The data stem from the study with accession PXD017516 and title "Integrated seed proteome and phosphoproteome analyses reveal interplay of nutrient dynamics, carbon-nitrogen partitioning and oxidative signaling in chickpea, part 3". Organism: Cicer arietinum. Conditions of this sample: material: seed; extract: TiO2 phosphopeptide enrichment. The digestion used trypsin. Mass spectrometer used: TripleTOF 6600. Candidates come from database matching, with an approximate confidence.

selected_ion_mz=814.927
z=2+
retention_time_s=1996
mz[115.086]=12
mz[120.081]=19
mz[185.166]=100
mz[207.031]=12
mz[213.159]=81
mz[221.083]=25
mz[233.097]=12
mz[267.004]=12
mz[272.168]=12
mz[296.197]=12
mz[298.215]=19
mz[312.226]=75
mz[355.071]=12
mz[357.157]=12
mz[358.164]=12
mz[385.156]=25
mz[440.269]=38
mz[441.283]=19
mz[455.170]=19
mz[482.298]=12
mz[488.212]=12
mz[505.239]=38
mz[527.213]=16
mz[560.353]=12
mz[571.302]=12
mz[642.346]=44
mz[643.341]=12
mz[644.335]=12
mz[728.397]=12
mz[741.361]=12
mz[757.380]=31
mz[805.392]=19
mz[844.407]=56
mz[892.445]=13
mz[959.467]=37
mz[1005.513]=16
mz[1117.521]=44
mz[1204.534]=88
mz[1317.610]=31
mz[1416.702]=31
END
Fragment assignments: y2 (272.168), y4 (440.269), y5 (571.302), y6 (757.380), y7 (844.407), y10 (1117.521), y11 (1204.534), y12 (1317.610), y13 (1416.702), b2 (213.159), b3 (312.226), a2 (185.166)
Candidates:
#1 IVVLSSADSWMPAPR, very high
Elemental formula: C73H117N19O21S
Backbone bonds with an ion: 9 of 14
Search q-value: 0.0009
Species: Cicer arietinum
Precursor neutral mass: 1627.839 Da
Residues whose order the peaks leave open: I1-V2, S6-D8, P12-A13, P14-R15